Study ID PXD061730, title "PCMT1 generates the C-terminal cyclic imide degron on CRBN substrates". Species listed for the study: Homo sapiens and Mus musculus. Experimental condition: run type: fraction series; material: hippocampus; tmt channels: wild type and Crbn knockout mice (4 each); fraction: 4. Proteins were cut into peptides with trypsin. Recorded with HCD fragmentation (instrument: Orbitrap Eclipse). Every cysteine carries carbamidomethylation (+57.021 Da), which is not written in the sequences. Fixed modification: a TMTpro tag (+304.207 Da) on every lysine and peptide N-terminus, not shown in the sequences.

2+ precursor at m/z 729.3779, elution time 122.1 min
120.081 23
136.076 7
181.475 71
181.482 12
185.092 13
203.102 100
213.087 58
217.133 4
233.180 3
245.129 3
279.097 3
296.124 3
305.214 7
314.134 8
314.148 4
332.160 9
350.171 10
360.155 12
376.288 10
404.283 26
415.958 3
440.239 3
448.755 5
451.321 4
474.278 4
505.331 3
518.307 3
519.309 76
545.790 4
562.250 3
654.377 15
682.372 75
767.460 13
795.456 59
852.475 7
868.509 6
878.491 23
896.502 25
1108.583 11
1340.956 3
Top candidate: VDYLTPDFPS, secure
Chemical formula: C62[13C]7H101N11[15N]2O21; Theoretical neutral mass: 1456.7411 Da; Explained intensity: 83%; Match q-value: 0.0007; Precursor neutral mass: 1456.741 Da; Peptide ends: one end was not made by the enzyme
What each peak is:
y2: 203.102
y3: 350.171
y5: 562.250
b1: 404.283
b2: 519.309
b3: 682.372
b4: 795.456
b5: 896.502
b7: 1108.583
y2-H2O: 185.092
y3-H2O: 332.160
b5-H2O: 878.491
a1: 376.288
a3: 654.377
a4: 767.460
a5: 868.509
int. PD: 213.087
int. FP-CO: 217.133
int. FP: 245.129
int. DY: 279.097
int. TPD-H2O: 296.124
int. TPD: 314.134
int. PDF: 360.155
imm F: 120.081
imm Y: 136.076
cleaved tag: 305.214